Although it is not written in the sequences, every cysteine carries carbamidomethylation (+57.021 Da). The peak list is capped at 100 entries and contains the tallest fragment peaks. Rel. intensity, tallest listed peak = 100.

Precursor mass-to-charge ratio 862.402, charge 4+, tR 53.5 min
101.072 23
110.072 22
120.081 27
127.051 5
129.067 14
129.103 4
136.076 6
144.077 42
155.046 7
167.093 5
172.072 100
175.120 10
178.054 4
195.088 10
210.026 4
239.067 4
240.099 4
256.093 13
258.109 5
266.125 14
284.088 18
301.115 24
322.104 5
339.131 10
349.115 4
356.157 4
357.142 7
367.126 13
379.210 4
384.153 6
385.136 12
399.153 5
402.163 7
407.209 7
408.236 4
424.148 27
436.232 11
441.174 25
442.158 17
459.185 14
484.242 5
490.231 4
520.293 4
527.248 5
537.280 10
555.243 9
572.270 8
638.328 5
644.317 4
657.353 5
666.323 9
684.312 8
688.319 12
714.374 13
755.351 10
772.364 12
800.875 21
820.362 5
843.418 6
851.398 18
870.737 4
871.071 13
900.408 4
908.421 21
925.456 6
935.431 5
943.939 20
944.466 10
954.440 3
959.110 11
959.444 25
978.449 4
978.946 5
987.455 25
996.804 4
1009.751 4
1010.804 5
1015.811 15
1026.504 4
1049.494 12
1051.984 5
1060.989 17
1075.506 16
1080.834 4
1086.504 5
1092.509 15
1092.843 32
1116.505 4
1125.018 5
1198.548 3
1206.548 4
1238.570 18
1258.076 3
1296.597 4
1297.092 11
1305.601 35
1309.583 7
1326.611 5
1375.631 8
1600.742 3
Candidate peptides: {"(carb)-QETGIAGHPTYQFSANTGPAHYMTEGHLTMR": "99%"}
Modified residues: carbamylation on the N-terminus | Molecular formula: C148H220N44O48S2 | Monoisotopic mass: 3445.5568 Da | Share of listed intensity explained: 78% | Organism: Homo sapiens | Neutral mass: 3445.579 Da | Order not fixed by the main ion series: G7-H8, P9-T10, P19-A20, T29-M30
Annotation:
101.072	imm(Q)
110.072	imm(H)
120.081	imm(F)
129.067	int AG
136.076	imm(Y)
144.077	a1
167.093	int GH-CO
172.072	b1
175.120	y1
195.088	int GH
266.125	int AGH
284.088	b2-NH3
301.115	b2
379.210	int IAGH
384.153	b3-H2O
385.136	b3-NH3
402.163	b3
407.209	y3
441.174	b4-H2O
442.158	b4-NH3
459.185	b4
490.231	int PTYQ
520.293	y4
555.243	b5-NH3
572.270	b5
657.353	y5
688.319	y11(2+)
714.374	y6
772.364	y13(2+)
800.875	y14(2+)
820.362	b8-NH3
843.418	y7
851.398	y15(2+)
870.737	y23(3+)
908.421	y16(2+)
935.431	y25(3+)
943.939	y17(2+)
944.466	y8
959.110	y26(3+)
959.444	y26(3+)+i
978.449	y18-H2O(2+)
978.946	y18-NH3(2+)
987.455	y18(2+)
996.804	y27(3+)
1015.811	y28(3+)
1049.494	y29(3+)
1051.984	y19-H2O(2+)
1060.989	y19(2+)
1075.506	y9
1092.509	y30(3+)
1092.843	y30(3+)+i
1116.505	y20-NH3(2+)
1125.018	y20(2+)
1198.548	b11
1206.548	y21(2+)
1238.570	y10
1296.597	y23-H2O(2+)
1297.092	y23-NH3(2+)
1305.601	y23(2+)
1309.583	b12-NH3
1326.611	b12
1375.631	y11
1600.742	y14

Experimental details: The sample was prepared from Homo sapiens. Peptides were generated by digestion with trypsin. Precursor fragmentation: HCD.